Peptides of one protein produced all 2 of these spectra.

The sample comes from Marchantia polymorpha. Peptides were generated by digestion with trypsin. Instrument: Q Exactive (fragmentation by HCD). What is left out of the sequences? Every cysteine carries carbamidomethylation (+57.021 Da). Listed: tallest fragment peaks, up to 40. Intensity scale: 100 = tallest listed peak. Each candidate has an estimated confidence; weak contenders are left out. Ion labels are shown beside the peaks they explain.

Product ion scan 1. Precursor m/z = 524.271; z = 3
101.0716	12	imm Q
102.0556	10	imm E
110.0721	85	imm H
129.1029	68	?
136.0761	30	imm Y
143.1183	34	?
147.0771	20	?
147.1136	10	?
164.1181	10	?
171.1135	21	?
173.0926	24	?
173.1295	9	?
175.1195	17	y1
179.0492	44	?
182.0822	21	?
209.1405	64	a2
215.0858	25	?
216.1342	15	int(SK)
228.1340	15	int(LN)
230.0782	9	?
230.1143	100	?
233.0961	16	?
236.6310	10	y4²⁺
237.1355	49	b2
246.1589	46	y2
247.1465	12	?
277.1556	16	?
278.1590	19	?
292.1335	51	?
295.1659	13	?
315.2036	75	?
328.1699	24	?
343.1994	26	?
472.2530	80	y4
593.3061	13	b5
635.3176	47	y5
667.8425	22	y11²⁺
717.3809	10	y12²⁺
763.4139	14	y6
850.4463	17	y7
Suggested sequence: HVLNEQSKYPEAR [99%]

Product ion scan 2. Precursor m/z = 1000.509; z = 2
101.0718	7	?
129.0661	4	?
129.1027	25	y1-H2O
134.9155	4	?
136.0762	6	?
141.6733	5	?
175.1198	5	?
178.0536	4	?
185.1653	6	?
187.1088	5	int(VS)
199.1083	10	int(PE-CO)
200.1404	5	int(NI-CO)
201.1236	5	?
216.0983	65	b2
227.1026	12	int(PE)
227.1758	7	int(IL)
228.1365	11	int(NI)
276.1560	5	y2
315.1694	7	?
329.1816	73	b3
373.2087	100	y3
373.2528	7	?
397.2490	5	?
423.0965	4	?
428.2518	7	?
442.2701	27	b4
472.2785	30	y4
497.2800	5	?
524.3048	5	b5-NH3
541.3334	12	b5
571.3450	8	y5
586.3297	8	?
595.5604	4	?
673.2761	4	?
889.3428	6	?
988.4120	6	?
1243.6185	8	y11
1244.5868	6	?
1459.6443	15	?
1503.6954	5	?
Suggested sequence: TNILVSEEDEDAIVVPEK [99%]

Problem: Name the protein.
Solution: Fructose-1,6-bisphosphatase, cytosolic (AXG93_4491s1030, A0A176WS00).

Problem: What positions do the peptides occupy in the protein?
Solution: HVLNEQSKYPEAR (18-30), TNILVSEEDEDAIVVPEK (94-111).

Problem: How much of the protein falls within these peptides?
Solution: A total of 31 of 338 residues (9%).